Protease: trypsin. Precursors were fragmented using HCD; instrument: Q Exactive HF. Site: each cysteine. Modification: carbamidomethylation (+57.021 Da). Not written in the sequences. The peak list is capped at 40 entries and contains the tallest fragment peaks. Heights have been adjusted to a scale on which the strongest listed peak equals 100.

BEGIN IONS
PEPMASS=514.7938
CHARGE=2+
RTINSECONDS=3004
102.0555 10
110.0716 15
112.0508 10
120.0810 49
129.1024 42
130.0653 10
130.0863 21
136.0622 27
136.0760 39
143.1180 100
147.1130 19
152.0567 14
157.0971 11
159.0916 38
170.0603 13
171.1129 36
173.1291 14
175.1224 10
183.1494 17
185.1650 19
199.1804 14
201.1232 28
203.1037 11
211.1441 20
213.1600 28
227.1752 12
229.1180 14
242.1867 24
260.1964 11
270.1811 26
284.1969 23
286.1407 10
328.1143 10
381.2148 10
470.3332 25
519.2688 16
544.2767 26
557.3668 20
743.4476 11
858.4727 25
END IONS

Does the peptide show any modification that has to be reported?
No modifications to list.

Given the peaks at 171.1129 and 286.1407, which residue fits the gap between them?
The interval measures 115.0278 and matches aspartate (D), residue mass 115.0269.

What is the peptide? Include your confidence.
GLDWSPLIK
Chance of being right: 99%

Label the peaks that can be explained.
143.1180	a2
129.1024	y1-H2O
159.0916	imm W
171.1129	b2
270.1811	y5-H2O++
470.3332	y4
858.4727	y7
242.1867	y2-H2O
130.0863	y1-NH3
557.3668	y5
147.1130	y1
260.1964	y2
743.4476	y6
286.1407	b3

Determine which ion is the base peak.
Assignment for m/z 143.1180: a2, i.e. the first 2 residues (GL), charge 1+, minus CO.

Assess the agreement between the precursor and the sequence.
The deviation from the calculated m/z of 514.7924 is +2.7 ppm.

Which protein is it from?
Ribosome assembly protein RRB1 (RRB1, Q04225), residues 278 to 286.

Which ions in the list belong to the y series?
y1, y2, y4, y5, y6 and y7.